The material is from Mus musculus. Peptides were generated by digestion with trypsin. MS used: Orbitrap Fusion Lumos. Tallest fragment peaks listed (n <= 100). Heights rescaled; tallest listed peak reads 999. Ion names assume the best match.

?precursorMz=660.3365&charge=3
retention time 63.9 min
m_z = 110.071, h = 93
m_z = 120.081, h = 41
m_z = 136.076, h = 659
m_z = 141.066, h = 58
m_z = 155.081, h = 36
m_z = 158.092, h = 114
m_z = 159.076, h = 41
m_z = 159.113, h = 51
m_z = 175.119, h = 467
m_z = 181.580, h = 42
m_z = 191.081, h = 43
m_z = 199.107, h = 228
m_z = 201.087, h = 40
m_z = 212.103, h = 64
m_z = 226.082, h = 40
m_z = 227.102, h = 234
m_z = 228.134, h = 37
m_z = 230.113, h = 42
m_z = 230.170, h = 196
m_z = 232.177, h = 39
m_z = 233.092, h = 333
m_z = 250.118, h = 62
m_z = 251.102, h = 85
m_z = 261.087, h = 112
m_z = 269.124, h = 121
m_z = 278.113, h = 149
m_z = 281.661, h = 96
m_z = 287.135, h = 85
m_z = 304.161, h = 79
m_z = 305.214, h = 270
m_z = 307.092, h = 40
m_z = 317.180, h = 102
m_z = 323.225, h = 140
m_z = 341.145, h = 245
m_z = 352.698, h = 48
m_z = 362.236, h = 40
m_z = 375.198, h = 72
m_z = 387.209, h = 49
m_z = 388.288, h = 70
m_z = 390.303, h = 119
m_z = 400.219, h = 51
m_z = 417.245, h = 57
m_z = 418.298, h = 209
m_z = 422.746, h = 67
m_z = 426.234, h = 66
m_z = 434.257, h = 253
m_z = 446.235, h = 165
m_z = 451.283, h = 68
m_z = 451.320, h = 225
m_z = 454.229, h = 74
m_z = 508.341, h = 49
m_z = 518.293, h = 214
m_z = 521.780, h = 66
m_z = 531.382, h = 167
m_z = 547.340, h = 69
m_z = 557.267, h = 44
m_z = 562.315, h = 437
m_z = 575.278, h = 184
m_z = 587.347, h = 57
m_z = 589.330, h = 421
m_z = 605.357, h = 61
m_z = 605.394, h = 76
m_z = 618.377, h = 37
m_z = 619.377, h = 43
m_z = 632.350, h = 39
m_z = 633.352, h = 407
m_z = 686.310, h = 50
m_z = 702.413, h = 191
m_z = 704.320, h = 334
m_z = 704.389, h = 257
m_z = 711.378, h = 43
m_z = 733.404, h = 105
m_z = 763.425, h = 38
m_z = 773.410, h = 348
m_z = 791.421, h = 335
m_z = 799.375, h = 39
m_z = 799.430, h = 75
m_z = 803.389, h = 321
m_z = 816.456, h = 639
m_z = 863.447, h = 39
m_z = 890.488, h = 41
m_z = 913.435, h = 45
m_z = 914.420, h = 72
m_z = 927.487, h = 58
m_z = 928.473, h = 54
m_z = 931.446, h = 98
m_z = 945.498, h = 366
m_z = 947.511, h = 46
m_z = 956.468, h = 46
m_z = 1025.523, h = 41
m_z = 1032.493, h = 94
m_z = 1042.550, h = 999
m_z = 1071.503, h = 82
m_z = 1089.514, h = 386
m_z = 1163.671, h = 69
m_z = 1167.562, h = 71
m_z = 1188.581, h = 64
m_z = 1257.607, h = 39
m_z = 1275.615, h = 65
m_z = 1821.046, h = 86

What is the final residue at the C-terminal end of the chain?
It is arginine (R).

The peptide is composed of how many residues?
Residue count: 16.

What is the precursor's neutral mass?
M = (m/z − 1.00728) × 3 = 1977.988 Da.

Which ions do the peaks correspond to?
175.119 is y1 +R, 304.161 is y2 +E, 375.198 is y3 +A, 446.235 is y4 +A, 575.278 is y5 +E, 704.320 is y6 +E, 803.389 is y7 +V, 931.446 is y8 +Q, 1032.493 is y9 +T, 1089.514 is y10 +G, 1188.581 is y11 +V, 1275.615 is y12 +S, 434.257 is b1 +(tmtpro)-E, 562.315 is b2 +Q, 633.352 is b3 +A, 704.389 is b4 +A, 791.421 is b5 +S, 890.488 is b6 +V, 947.511 is b7 +G, 158.092 is y1-NH3, 287.135 is y2-NH3, 557.267 is y5-H2O, 686.310 is y6-H2O, 913.435 is y8-H2O, 914.420 is y8-NH3, 1071.503 is y10-H2O, 1257.607 is y12-H2O, 773.410 is b5-H2O, 605.357 is a3, 763.425 is a5, 212.103 is int(AAS-H2O), 230.113 is int(AAS), 305.214 is whole tag

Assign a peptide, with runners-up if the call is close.
(tmtpro)-EQAASVGTQVEEAAER, high

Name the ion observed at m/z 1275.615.
The ion y12 gives the peak at m/z 1275.615; it corresponds to the last 12 residues (SVGTQVEEAAER), charge 1+.